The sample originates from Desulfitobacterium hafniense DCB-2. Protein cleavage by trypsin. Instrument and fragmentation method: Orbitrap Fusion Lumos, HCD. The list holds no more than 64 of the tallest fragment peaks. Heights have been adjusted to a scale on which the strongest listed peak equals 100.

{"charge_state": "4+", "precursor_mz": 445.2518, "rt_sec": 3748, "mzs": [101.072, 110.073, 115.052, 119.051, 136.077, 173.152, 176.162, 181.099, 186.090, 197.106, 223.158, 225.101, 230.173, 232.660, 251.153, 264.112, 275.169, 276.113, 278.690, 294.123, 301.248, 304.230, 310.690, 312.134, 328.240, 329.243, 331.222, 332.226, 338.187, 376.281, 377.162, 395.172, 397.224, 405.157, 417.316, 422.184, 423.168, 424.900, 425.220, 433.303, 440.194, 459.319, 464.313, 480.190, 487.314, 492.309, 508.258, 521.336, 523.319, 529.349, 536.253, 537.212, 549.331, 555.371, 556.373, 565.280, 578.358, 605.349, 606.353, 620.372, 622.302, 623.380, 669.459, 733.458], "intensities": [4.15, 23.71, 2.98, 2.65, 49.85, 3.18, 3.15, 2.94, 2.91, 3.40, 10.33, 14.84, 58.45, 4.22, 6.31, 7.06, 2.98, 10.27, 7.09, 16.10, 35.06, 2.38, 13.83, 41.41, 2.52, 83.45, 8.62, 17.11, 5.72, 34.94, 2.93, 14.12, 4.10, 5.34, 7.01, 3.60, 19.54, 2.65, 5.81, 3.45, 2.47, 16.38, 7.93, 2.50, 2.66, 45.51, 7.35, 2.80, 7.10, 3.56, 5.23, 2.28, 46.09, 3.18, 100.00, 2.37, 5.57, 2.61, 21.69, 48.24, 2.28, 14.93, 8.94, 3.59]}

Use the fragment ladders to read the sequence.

Precursor (4+) at m/z 445.2518: neutral mass 1776.978 Da.

y-ion ladder, read starting at the C-terminus, from H2O plus a proton (19.018):
y1 376.281: +357.263 = K(+229.16)
y2 523.319: +147.038 = M(+15.99)
y3 620.372: +97.053 = P
y4 733.458: +113.086 = L/I
From the last y ion to the intact peptide (MH+): 1044.53 = a gap (residues unknown)

b fragments, read from the N-terminus, starting with one proton (1.007):
b1 329.243: +328.236 = V with the terminal +229.16
b2 492.309: +163.066 = Y
b3 549.331: +57.022 = G
b4 606.353: +57.022 = G

Given the precursor mass, the b ion at 606.353 and the y ion at 733.458 break bonds that are 439.18 apart: a gap (residues unknown)

Partial sequence: (+229.16)-VYGG[gap 439.18]LPM(+15.99)K(+229.16). Any L could be I.

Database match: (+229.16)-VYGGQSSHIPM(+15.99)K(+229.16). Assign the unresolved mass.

- QSSH: calculated 439.182, observed 439.18
Total: 1776.960 Da calculated, 1776.978 Da from the precursor.

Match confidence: 99%
Labelled peaks:
- 556.373: y(3)-CH4SO
- 329.243: b(1)
- 230.173: cleaved tag
- 136.077: imm. Y
- 620.372: y(3)
- 549.331: b(3)
- 492.309: b(2)
- 312.134: SSH internal
- 301.248: a(1)
- 376.281: y(1)
- 110.073: imm. H
- 606.353: b(4)
- 459.319: y(2)-CH4SO
- 294.123: SSH-H2O internal
- 225.101: SH internal
- 310.690: y(3)²⁺
- 223.158: HI-CO internal
- 669.459: y(4)-CH4SO
- 464.313: a(2)
- 523.319: y(2)
- 278.690: y(3)-CH4SO²⁺
- 251.153: HI internal
- 425.220: SSHI internal
- 338.187: SHI internal
- 578.358: a(4)
- 101.072: imm. Q
- 733.458: y(4)
- 197.106: SH-CO internal
- 115.052: GG internal
- 186.090: GQ internal
- 521.336: a(3)
- 440.194: QSSH internal